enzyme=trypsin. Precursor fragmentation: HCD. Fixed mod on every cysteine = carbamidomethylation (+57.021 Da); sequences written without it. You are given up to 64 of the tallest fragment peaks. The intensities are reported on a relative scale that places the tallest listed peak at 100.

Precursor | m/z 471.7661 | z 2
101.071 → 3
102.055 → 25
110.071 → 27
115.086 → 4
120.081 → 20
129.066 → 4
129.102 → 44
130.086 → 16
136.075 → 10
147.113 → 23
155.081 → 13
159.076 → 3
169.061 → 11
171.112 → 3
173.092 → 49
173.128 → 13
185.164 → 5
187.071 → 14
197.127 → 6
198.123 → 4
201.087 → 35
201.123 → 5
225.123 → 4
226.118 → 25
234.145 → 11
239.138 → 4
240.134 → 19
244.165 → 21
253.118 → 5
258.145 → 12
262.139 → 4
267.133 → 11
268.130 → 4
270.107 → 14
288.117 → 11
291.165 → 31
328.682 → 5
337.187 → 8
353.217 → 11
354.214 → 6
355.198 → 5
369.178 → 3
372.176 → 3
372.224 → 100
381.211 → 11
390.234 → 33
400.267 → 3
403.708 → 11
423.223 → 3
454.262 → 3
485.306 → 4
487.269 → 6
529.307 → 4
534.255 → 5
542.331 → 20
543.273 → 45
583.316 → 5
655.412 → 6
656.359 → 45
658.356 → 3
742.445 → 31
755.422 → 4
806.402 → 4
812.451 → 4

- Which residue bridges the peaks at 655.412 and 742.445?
  Gap: 87.033 | Match: serine (S) | Residue mass: 87.032

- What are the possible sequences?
  AESLGIPQK
Probability: 0.99

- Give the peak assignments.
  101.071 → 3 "immonium Q"
102.055 → 25 "immonium E"
110.071 → 27 "none"
115.086 → 4 "none"
120.081 → 20 "none"
129.066 → 4 "none"
129.102 → 44 "y1-H2O"
130.086 → 16 "y1-NH3"
136.075 → 10 "none"
147.113 → 23 "y1"
155.081 → 13 "none"
159.076 → 3 "none"
169.061 → 11 "none"
171.112 → 3 "none"
173.092 → 49 "a2"
173.128 → 13 "none"
185.164 → 5 "none"
187.071 → 14 "none"
197.127 → 6 "none"
198.123 → 4 "none"
201.087 → 35 "b2"
201.123 → 5 "none"
225.123 → 4 "none"
226.118 → 25 "none"
234.145 → 11 "none"
239.138 → 4 "none"
240.134 → 19 "none"
244.165 → 21 "none"
253.118 → 5 "none"
258.145 → 12 "y2-NH3"
262.139 → 4 "none"
267.133 → 11 "none"
268.130 → 4 "none"
270.107 → 14 "b3-H2O"
288.117 → 11 "b3"
291.165 → 31 "none"
328.682 → 5 "none"
337.187 → 8 "none"
353.217 → 11 "none"
354.214 → 6 "y3-H2O"
355.198 → 5 "y3-NH3"
369.178 → 3 "none"
372.176 → 3 "none"
372.224 → 100 "y3"
381.211 → 11 "none"
390.234 → 33 "none"
400.267 → 3 "none"
403.708 → 11 "none"
423.223 → 3 "none"
454.262 → 3 "none"
485.306 → 4 "y4"
487.269 → 6 "none"
529.307 → 4 "none"
534.255 → 5 "none"
542.331 → 20 "y5"
543.273 → 45 "none"
583.316 → 5 "none"
655.412 → 6 "y6"
656.359 → 45 "none"
658.356 → 3 "none"
742.445 → 31 "y7"
755.422 → 4 "none"
806.402 → 4 "none"
812.451 → 4 "none"

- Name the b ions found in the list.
  b2 and b3.

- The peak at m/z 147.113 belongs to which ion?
  The annotation at m/z 147.113 is y1, which stands for the last residue (K), charge 1+.

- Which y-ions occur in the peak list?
  y1, y3, y4, y5, y6 and y7.